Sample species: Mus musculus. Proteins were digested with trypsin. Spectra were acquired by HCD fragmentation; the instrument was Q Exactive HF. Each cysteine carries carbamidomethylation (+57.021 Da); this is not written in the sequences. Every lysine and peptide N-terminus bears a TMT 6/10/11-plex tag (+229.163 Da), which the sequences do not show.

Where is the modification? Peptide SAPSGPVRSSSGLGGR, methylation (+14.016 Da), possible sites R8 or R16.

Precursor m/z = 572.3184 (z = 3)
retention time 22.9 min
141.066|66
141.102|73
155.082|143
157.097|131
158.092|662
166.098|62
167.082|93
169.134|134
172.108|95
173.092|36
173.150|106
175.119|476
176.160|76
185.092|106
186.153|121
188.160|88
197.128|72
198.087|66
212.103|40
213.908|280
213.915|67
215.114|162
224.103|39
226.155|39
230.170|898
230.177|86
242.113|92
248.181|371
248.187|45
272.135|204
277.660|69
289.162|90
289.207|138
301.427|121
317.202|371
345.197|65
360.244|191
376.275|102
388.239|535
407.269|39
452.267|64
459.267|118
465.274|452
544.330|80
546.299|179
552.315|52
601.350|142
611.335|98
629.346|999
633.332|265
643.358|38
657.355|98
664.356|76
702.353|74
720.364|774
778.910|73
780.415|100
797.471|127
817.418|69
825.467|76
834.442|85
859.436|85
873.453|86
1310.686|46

Site: R8. Peptide: SAPSGPVR[+14.0157]SSSGLGGR. A fit to y1 at 175.119, y7 at 633.332 and y8 at 720.364 is obtained with R8 and not with R16.

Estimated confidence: fairly confident, 90%
Fragment annotation:
y1: 175.119
y3: 289.162
y5: 459.267
y6: 546.299
y7: 633.332
y8: 720.364
y14 2+: 664.356
b1: 317.202
b2: 388.239
b5: 629.346
b7: 825.467
b12 2+: 657.355
y1-NH3: 158.092
y2-NH3: 215.114
y3-NH3: 272.135
y8-H2O: 702.353
y9-NH3: 873.453
y14-NH3: 1310.686
b5-H2O: 611.335
a1: 289.207
a2: 360.244
a5: 601.350
a7: 797.471
int. GP: 155.082
int. PS-CO: 157.097
int. PS-H2O: 167.082
int. PV-CO: 169.134
int. PS: 185.092
int. PV: 197.128
int. PSG-H2O: 224.103
int. PSG: 242.113
intact tag: 230.170